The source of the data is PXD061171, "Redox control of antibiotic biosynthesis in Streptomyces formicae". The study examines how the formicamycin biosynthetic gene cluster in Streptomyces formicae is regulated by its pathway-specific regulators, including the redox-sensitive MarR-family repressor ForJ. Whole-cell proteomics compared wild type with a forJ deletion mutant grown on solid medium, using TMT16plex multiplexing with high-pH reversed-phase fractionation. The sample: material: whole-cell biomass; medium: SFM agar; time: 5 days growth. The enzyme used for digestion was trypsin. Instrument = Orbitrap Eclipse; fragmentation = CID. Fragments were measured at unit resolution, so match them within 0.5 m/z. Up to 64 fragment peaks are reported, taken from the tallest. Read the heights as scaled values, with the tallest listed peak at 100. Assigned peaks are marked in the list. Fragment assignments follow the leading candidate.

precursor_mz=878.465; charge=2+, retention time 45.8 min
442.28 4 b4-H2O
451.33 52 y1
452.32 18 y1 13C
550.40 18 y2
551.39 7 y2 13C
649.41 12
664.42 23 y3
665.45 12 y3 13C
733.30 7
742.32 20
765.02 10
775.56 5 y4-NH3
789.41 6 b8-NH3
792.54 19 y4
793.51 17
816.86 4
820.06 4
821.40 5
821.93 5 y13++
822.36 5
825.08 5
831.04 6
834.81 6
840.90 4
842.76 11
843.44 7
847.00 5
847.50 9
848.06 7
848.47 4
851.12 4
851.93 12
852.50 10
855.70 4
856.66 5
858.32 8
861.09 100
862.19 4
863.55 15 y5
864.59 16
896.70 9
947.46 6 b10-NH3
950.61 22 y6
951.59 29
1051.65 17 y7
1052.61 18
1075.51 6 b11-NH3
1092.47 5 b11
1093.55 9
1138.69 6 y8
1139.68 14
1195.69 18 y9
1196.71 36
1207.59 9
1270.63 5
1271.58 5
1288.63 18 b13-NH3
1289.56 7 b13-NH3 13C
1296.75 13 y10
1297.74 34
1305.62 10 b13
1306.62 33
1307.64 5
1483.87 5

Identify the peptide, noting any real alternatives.
LC[+57.0215]SVTGSTSAQNVK[+304.2071]
Est. probability: 99%
Other contenders: nothing close

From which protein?
Glutamate ABC transporter substrate-binding protein (J4032_09030, A0ABY3WPC1), residues 150 to 163; it is shared, with other genes numbering 1.

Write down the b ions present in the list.
b11 and b13.